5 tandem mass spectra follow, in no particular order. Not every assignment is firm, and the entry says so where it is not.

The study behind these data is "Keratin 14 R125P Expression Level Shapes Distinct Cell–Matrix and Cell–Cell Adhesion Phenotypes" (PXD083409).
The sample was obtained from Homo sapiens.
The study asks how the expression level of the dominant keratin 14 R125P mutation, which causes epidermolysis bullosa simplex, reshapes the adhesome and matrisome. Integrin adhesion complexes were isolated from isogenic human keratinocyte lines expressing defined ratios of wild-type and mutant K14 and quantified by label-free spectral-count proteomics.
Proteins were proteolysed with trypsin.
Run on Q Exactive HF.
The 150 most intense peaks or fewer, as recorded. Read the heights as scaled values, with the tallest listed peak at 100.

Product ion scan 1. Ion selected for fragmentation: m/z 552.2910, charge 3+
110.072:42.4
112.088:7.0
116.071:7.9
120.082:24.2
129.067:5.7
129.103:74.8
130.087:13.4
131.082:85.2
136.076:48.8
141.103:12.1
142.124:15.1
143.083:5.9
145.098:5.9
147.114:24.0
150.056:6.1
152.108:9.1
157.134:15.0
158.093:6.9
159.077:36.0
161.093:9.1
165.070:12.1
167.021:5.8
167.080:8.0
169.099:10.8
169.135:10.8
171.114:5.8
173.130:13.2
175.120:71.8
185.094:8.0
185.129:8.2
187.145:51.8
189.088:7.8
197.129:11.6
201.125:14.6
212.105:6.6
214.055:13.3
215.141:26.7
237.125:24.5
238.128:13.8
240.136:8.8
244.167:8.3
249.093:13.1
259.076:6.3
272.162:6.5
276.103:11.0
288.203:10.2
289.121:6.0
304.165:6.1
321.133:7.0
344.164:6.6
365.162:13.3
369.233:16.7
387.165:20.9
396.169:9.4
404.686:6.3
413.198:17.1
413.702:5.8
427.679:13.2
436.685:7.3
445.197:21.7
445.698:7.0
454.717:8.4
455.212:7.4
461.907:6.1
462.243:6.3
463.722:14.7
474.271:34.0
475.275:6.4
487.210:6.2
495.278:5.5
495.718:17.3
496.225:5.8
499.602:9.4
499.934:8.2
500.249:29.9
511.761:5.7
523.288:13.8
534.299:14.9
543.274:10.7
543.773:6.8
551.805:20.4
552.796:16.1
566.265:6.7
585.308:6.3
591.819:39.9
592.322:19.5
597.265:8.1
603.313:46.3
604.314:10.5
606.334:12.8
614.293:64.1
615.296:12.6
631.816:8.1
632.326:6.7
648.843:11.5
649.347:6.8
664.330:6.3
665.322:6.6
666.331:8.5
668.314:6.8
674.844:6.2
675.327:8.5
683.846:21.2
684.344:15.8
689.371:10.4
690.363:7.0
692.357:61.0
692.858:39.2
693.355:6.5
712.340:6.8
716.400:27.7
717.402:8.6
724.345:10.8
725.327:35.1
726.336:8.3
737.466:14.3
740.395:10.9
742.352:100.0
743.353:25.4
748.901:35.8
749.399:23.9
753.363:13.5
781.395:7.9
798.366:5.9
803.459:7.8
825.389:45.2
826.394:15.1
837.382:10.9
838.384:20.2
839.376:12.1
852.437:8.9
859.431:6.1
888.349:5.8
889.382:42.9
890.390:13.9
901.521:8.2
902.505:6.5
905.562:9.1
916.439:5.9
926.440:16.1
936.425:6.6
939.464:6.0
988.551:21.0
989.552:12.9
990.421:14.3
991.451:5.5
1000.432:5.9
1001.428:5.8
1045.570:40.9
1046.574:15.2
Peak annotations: 175.120 (y1 +R), 304.165 (y2 +E), 474.271 (y4 +GL), 603.313 (y5 +E), 716.400 (y6 +I), 901.521 (y7 +K[Carbamidomethyl]), 988.551 (y8 +S), 1045.570 (y9 +G), 523.288 (y9(2+)), 591.819 (y10(2+) +H), 648.843 (y11(2+) +N), 692.357 (y12(2+) +S), 461.907 (y12(3+)), 748.901 (y13(2+) +I), 499.602 (y13(3+)), 159.077 (b2 +SA), 272.162 (b3 +I), 939.464 (b9), 158.093 (y1-NH3), 585.308 (y5-H2O), 683.846 (y12-NH3(2+)), 131.082 (a2), 244.167 (a3), 110.072 (immonium H), 112.088 (immonium R-NH3), 462.243 (y12(3+) 13C), 475.275 (y4 13C), 499.934 (y13(3+) 13C), 592.322 (y10(2+) 13C), 604.314 (y5 13C), 649.347 (y11(2+) 13C), 684.344 (y12-NH3(2+) 13C), 692.858 (y12(2+) 13C), 693.355 (y12(2+) 13C2), 717.402 (y6 13C), 749.399 (y13(2+) 13C), 989.552 (y8 13C), 1046.574 (y9 13C)
Potential peptides:
  SAISNHGSK[Carbamidomethyl]IEGLER (prob. 90%)
Modified residues: carbamidomethylation on K9
Explained intensity: 35%
Neutral mass: 1653.851 Da
Order not fixed by the main ion series: S1-A2, G12-L13

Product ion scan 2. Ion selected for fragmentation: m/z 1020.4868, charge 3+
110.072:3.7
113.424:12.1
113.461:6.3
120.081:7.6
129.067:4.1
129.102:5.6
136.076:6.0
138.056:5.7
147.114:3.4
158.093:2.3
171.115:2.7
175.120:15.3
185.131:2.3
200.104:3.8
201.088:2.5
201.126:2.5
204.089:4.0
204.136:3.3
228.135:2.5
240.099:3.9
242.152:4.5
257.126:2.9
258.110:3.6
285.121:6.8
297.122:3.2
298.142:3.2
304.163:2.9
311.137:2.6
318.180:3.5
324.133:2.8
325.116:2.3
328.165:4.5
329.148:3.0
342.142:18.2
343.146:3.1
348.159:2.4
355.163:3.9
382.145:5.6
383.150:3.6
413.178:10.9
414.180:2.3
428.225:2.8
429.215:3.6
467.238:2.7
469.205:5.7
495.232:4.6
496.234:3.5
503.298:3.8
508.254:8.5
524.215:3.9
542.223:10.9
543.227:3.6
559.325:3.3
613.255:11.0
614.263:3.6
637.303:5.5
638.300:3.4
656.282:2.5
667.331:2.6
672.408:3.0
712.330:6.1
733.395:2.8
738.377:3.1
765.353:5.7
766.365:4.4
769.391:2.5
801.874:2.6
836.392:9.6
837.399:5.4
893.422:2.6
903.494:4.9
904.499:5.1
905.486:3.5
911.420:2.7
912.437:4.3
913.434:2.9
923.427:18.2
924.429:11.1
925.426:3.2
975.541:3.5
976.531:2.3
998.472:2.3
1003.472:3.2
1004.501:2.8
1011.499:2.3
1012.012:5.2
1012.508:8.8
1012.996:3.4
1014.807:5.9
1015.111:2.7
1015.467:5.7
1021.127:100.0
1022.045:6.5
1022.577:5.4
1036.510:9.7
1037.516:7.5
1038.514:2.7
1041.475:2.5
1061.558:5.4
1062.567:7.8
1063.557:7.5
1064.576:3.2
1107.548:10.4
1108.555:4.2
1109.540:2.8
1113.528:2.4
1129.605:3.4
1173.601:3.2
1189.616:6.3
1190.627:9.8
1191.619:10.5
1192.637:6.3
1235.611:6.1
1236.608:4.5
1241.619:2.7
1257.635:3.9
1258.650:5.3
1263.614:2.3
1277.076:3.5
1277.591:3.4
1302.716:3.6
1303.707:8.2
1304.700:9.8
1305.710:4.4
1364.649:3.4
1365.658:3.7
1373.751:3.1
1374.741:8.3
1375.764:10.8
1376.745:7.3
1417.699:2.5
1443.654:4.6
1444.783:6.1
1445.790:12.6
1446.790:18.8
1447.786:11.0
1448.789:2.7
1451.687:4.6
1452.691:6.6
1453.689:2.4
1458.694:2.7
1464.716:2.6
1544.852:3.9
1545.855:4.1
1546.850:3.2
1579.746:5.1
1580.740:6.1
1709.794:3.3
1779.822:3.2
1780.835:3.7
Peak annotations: 175.120 (y1 +R), 304.163 (y2 +E), 508.254 (y4 +GF), 637.303 (y5 +E), 765.353 (y6 +Q), 836.392 (y7 +A), 923.427 (y8 +S), 1036.510 (y9 +L), 1107.548 (y10 +A), 1235.611 (y11 +Q), 1364.649 (y12 +E), 1451.687 (y13 +S), 1579.746 (y15 +GA), 1779.822 (y17 +AE), 285.121 (b2 +[Formyl]-QQ), 342.142 (b3 +G), 413.178 (b4 +A), 542.223 (b5 +E), 613.255 (b6 +A), 712.330 (b7 +V), 911.420 (b9 +QA), 158.093 (y1-NH3), 324.133 (b3-H2O), 325.116 (b3-NH3), 524.215 (b5-H2O), 893.422 (b9-H2O), 129.067 (a1), 257.126 (a2), 1014.807 (precursor-NH3(3+)), 240.099 (internal GAE-H2O), 258.110 (internal GAE), 311.137 (internal EQA-H2O), 328.165 (internal QAQ), 329.148 (internal EQA), 120.081 (immonium F), 343.146 (b3 13C), 414.180 (b4 13C), 543.227 (b5 13C), 614.263 (b6 13C), 638.300 (y5 13C), 837.399 (y7 13C), 924.429 (y8 13C), 925.426 (y8 13C2), 1037.516 (y9 13C), 1038.514 (y9 13C2), 1108.555 (y10 13C), 1236.608 (y11 13C), 1365.658 (y12 13C), 1452.691 (y13 13C), 1453.689 (y13 13C2), 1580.740 (y15 13C), 1780.835 (y17 13C)
Potential peptides:
  [Formyl]-QQGAEAVQAQQLAEGASEQALSAQEGFER (prob. 90%)
Modified residues: formylation on the N-terminus
Explained intensity: 36%
Neutral mass: 3058.439 Da
Order not fixed by the main ion series: Q1-Q2, Q8-A9, Q10-L12, A13-E14, G15-A16, G26-F27

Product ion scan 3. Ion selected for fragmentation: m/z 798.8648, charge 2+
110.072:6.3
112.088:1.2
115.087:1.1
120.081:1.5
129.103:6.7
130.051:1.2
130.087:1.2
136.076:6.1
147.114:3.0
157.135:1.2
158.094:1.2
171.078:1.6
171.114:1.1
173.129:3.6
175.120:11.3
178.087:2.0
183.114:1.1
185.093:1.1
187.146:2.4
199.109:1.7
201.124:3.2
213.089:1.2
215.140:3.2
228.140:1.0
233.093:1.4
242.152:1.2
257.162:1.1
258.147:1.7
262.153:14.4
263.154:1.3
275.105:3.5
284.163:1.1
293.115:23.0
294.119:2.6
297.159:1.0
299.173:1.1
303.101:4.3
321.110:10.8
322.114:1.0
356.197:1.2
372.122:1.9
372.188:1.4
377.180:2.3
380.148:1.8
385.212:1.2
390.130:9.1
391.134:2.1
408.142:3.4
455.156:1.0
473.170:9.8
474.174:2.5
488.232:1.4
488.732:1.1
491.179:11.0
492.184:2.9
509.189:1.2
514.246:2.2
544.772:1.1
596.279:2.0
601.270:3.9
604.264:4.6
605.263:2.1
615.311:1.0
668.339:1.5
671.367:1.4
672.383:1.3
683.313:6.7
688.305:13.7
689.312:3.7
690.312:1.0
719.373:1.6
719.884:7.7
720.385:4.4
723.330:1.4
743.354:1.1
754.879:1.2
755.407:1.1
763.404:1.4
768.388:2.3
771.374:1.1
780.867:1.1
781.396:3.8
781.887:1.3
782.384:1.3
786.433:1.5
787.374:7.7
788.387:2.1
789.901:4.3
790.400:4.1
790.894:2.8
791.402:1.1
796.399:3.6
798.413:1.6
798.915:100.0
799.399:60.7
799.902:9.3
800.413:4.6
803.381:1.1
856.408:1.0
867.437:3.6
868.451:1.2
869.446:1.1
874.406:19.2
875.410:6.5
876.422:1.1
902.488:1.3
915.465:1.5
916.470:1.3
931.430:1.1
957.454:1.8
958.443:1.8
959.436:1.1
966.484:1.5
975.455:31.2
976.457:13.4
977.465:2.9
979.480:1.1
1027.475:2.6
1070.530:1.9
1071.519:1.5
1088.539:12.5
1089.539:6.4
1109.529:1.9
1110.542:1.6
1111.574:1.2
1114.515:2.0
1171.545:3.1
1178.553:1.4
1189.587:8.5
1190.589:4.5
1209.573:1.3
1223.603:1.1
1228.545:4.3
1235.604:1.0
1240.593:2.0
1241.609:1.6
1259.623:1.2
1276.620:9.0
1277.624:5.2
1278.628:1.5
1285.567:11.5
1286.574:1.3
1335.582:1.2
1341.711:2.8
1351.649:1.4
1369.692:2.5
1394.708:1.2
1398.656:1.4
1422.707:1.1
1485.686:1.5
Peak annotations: 175.120 (y1 +R), 262.153 (y2 +S), 377.180 (y3 +D), 601.270 (y5 +SH), 688.305 (y6 +S), 787.374 (y7 +V), 874.406 (y8 +S), 975.455 (y9 +T), 488.232 (y9(2+)), 1088.539 (y10 +L), 544.772 (y10(2+)), 1189.587 (y11 +T), 1276.620 (y12 +S), 321.110 (b2 +[Acetyl]-DY), 408.142 (b3 +S), 509.189 (b4 +T), 723.330 (b6 +LT), 1335.582 (b12), 158.094 (y1-NH3), 1070.530 (y10-H2O), 1071.519 (y10-NH3), 303.101 (b2-H2O), 390.130 (b3-H2O), 491.179 (b4-H2O), 604.264 (b5-H2O), 130.051 (a1), 293.115 (a2), 380.148 (a3), 187.146 (internal TL-CO), 215.140 (internal TL), 110.072 (immonium H), 112.088 (immonium R-NH3), 136.076 (immonium Y), 263.154 (y2 13C), 294.119 (a2 13C), 322.114 (b2 13C), 391.134 (b3-H2O 13C), 488.732 (y9(2+) 13C), 492.184 (b4-H2O 13C), 605.263 (b5-H2O 13C), 689.312 (y6 13C), 690.312 (y6 13C2), 875.410 (y8 13C), 976.457 (y9 13C), 977.465 (y9 13C2), 1089.539 (y10 13C), 1190.589 (y11 13C), 1277.624 (y12 13C), 1278.628 (y12 13C2)
Potential peptides:
  [Acetyl]-DYSTLTSVSSHDSR (prob. 85%)
Modified residues: acetylation on the N-terminus
Explained intensity: 44%
Neutral mass: 1595.715 Da
Order not fixed by the main ion series: D1-Y2, S10-H11

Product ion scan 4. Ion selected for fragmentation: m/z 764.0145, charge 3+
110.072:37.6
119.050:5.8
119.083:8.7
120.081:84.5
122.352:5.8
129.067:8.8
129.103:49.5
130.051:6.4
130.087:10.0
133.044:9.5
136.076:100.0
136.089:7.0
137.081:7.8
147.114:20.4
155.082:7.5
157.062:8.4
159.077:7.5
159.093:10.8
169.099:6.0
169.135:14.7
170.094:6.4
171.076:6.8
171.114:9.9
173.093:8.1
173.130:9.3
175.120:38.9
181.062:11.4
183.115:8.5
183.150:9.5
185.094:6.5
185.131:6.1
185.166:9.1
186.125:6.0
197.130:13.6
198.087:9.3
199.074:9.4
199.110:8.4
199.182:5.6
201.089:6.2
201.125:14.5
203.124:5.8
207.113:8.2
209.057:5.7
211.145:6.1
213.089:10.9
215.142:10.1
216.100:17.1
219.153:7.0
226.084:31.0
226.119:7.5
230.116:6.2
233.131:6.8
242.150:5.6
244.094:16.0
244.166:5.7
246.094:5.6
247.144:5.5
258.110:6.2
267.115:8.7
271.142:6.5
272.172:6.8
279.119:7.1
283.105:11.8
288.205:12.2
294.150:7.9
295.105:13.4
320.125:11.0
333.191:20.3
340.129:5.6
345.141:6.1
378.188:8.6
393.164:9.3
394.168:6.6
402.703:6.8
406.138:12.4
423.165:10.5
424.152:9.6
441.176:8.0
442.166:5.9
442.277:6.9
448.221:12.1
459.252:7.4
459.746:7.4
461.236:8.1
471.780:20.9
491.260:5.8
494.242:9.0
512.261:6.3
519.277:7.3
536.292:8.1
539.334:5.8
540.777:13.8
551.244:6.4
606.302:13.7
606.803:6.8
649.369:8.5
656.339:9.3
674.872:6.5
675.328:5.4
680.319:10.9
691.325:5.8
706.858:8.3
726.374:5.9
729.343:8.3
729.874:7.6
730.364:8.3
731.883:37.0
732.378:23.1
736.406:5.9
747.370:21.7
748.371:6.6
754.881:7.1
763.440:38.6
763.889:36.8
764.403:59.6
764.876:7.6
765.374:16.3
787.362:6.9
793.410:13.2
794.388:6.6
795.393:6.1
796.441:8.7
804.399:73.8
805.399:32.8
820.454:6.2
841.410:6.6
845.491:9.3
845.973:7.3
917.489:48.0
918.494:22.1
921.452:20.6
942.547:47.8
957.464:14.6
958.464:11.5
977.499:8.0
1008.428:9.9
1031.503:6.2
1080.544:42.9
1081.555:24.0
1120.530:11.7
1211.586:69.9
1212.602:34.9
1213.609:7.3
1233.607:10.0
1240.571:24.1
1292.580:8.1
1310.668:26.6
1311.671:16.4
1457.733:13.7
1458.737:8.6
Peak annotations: 175.120 (y1 +R), 333.191 (y3 +AS), 448.221 (y4 +D), 747.370 (y6 +NK[Carbamidomethyl]), 804.399 (y7 +G), 402.703 (y7(2+)), 917.489 (y8 +L), 459.252 (y8(2+)), 1080.544 (y9 +Y), 540.777 (y9(2+)), 1211.586 (y10 +M), 606.302 (y10(2+)), 1310.668 (y11 +V), 1457.733 (y12 +F), 244.094 (b2 +EN), 730.364 (y6-NH3), 787.362 (y7-NH3), 226.084 (b2-H2O), 283.105 (b3-H2O), 340.129 (b4-H2O), 441.176 (b5-H2O), 442.166 (b5-NH3), 216.100 (a2), 159.077 (internal GT), 171.114 (internal LG), 219.153 (internal FV-CO), 246.094 (internal NM), 247.144 (internal FV), 279.119 (internal MF), 345.141 (internal TEN), 378.188 (internal MFV), 393.164 (internal NMF), 120.081 (immonium F), 136.076 (immonium Y), 137.081 (immonium Y 13C), 606.803 (y10(2+) 13C), 748.371 (y6 13C), 805.399 (y7 13C), 918.494 (y8 13C), 1081.555 (y9 13C), 1311.671 (y11 13C), 1458.737 (y12 13C)
Potential peptides:
  ENGGTENMFVMYLGNK[Carbamidomethyl]DASR (prob. 75%)
Neutral mass: 2289.022 Da

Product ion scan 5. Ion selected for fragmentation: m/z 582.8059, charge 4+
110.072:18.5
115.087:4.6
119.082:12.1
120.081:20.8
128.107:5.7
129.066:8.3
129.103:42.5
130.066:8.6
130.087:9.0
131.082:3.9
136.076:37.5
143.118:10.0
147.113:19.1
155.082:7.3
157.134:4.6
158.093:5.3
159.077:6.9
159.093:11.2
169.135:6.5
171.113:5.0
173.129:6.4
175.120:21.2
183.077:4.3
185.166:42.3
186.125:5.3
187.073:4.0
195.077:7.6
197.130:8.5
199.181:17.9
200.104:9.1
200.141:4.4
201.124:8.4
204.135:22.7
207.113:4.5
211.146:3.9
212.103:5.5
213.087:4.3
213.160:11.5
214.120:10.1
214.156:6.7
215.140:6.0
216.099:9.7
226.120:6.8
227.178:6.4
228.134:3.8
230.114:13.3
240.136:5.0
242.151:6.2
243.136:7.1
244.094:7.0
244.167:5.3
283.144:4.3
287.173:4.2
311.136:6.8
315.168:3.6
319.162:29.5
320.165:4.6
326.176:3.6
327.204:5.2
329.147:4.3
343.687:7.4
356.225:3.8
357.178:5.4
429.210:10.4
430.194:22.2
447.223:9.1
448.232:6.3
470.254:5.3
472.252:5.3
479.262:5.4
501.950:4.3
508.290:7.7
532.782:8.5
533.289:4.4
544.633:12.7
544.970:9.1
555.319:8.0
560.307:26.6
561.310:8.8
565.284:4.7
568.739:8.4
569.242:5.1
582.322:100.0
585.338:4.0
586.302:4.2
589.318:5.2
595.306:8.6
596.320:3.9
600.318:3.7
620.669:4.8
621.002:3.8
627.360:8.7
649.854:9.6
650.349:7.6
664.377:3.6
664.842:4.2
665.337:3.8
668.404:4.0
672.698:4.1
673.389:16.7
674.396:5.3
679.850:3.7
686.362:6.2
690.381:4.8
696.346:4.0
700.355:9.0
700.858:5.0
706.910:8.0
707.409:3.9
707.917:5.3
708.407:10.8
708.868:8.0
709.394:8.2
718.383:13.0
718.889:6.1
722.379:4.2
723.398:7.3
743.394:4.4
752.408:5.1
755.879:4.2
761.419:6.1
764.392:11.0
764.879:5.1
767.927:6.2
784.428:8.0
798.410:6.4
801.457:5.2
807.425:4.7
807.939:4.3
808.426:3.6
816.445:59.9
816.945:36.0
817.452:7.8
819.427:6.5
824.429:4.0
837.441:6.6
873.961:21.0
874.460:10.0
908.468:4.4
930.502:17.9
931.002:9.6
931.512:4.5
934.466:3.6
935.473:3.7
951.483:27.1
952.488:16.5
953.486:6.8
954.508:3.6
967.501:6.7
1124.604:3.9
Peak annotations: 147.113 (y1 +K), 204.135 (y2 +G), 319.162 (y3 +N[Deamidated]), 447.223 (y4 +Q), 560.307 (y5 +L), 673.389 (y6 +L), 801.457 (y7 +Q), 230.114 (b2 +TQ), 472.252 (b4 +KN), 585.338 (b5 +L), 600.318 (b10(2+)), 664.842 (b11(2+) +E), 700.355 (b12(2+) +A), 764.392 (b13(2+) +Q), 129.103 (y1-H2O), 130.087 (y1-NH3), 186.125 (y2-H2O), 429.210 (y4-H2O), 430.194 (y4-NH3), 784.428 (y7-NH3), 212.103 (b2-H2O), 213.087 (b2-NH3), 755.879 (b13-NH3(2+)), 311.136 (internal EAQ-H2O), 329.147 (internal EAQ), 357.178 (internal LQN[Deamidated]), 159.093 (immonium W), 320.165 (y3 13C), 561.310 (y5 13C), 674.396 (y6 13C), 700.858 (b12(2+) 13C)
Potential peptides:
  TQKNLGNWKEEAQQLLQN[Deamidated]GK (prob. 99%)
Modified residues: deamidation on N18
Explained intensity: 24%
Neutral mass: 2327.194 Da
Order not fixed by the main ion series: T1-Q2, K3-N4, G6-E10